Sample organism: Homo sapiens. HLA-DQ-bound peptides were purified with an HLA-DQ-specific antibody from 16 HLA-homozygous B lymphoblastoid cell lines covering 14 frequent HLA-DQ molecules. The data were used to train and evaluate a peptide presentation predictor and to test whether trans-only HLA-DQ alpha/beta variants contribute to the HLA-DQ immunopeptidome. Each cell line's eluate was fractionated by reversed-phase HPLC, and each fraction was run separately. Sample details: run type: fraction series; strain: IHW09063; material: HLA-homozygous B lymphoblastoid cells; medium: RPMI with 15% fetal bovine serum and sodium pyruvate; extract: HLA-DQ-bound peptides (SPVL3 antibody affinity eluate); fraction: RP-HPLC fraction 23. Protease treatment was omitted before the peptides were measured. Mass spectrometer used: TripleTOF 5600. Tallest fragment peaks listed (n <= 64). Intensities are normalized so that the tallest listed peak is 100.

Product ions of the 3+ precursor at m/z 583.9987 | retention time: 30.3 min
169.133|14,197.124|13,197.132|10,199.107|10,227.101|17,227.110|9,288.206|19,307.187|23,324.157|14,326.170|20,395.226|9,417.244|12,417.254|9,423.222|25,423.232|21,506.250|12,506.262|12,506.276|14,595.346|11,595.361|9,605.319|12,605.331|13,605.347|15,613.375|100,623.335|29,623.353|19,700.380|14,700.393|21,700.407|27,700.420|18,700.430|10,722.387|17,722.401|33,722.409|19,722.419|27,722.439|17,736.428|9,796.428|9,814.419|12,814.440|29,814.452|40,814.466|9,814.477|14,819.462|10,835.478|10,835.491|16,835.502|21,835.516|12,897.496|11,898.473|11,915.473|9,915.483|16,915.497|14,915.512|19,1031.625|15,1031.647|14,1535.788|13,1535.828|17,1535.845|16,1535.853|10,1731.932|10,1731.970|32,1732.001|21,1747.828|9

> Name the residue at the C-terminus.
R, arginine.

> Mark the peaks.
mz,ion
169.133,a2
197.132,b2
288.206,y2
307.187,y5 2+
324.157,int. PPE
326.170,int. PEV
395.226,a4
417.244,y3
423.222,b4
506.276,y9-NH3 2+
595.346,a6
595.361,y5-H2O
605.331,b6-H2O
613.375,y5
623.335,b6
700.393,y6
722.409,b7
796.428,y7-H2O
814.440,y7
835.491,b8
897.496,y8-H2O
898.473,y8-NH3
915.483,y8
1535.845,y14-H2O

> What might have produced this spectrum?
VPPEVTVLTNSPVELR (prob. 99%)

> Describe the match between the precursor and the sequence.
The expected m/z is 583.9964, making the error +4.0 ppm.

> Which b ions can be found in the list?
b2, b4, b6, b7 and b8.

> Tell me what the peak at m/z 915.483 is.
The signal at m/z 915.483 is annotated y8: the last 8 residues (TNSPVELR), charge 1+.